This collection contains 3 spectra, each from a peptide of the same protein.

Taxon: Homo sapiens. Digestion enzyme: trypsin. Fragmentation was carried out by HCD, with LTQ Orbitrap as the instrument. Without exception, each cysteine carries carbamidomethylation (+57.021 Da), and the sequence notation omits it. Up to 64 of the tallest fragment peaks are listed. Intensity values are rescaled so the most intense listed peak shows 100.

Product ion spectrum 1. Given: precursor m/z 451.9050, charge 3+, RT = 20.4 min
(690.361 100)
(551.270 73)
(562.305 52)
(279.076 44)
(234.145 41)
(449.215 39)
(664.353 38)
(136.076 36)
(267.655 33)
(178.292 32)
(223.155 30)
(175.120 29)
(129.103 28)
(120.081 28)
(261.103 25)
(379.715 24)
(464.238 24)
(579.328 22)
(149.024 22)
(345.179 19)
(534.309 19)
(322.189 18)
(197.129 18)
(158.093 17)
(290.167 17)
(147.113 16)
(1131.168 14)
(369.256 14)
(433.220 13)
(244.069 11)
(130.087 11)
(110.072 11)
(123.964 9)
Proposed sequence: YRELQLSTESK - firm, 99%
What each peak is:
129.103	y1-H2O
130.087	y1-NH3
136.076	Y immonium
147.113	y1
234.145	y2
345.179	y3-H2O
449.215	b3
464.238	y4
534.309	a4
551.270	y5
562.305	b4
664.353	y6
690.361	b5

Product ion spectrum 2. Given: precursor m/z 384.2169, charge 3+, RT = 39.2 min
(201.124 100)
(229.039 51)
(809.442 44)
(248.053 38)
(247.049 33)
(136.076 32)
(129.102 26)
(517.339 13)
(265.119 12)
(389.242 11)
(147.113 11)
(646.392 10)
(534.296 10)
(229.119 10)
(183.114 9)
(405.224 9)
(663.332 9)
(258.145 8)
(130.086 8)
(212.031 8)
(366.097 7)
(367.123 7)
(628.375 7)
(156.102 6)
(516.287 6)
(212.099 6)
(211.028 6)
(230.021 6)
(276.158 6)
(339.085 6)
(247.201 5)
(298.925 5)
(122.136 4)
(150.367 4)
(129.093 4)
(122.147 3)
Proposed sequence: LDIYEKLEK - firm, 99%
What each peak is:
129.102	y1-H2O
130.086	y1-NH3
136.076	Y immonium
147.113	y1
201.124	a2
229.119	b2
258.145	y2-H2O
276.158	y2
389.242	y3
405.224	y6 2+
517.339	y4
534.296	internal IYEK
628.375	y5-H2O
809.442	y6

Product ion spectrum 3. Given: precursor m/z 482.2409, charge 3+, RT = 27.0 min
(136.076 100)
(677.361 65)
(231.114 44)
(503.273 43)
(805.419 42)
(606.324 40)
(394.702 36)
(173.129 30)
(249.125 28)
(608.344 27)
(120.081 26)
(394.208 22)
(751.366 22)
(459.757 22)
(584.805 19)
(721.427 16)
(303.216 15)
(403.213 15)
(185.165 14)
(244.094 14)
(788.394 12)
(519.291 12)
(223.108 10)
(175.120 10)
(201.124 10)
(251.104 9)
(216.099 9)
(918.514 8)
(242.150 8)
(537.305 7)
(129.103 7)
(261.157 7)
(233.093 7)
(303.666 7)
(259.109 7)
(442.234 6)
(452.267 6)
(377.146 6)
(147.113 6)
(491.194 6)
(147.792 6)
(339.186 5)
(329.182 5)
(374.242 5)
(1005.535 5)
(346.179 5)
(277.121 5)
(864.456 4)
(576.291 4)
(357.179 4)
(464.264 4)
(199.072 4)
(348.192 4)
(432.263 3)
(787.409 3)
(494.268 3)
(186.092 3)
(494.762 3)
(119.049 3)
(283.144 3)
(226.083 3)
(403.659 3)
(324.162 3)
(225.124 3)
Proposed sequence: EFYSLQASSEKR - firm, 99%
What each peak is:
120.081	F immonium
136.076	Y immonium
173.129	internal SL-CO
175.120	y1
201.124	internal SL
223.108	internal YS-CO
233.093	internal YS-H2O
242.150	internal LQ
249.125	a2
251.104	internal YS
259.109	b2-H2O
277.121	b2
303.216	y2
303.666	y5 2+
329.182	internal SLQ
339.186	y6 2+
394.208	y7-H2O 2+
394.702	y7-NH3 2+
403.213	y7 2+
432.263	y3
459.757	y8 2+
494.268	y9-H2O 2+
494.762	y9-NH3 2+
503.273	y9 2+
519.291	y4
576.291	y10-NH3 2+
584.805	y10 2+
606.324	y5
677.361	y6
787.409	y7-H2O
788.394	y7-NH3
805.419	y7
918.514	y8
1005.535	y9
Likely also present: NEIAYLNK (2+), giving y1 147.113, b2 244.094, y2 261.157, b3 357.179, y3 374.242, y4 537.305, y5 608.344, y6 721.427

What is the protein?
Progesterone-induced-blocking factor 1 (PIBF1, Q8WXW3).

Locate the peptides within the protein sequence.
YRELQLSTESK (442-452), EFYSLQASSEKR (501-512), LDIYEKLEK (527-535).

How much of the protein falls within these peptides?
Together they cover 32 out of 757 residues (4%).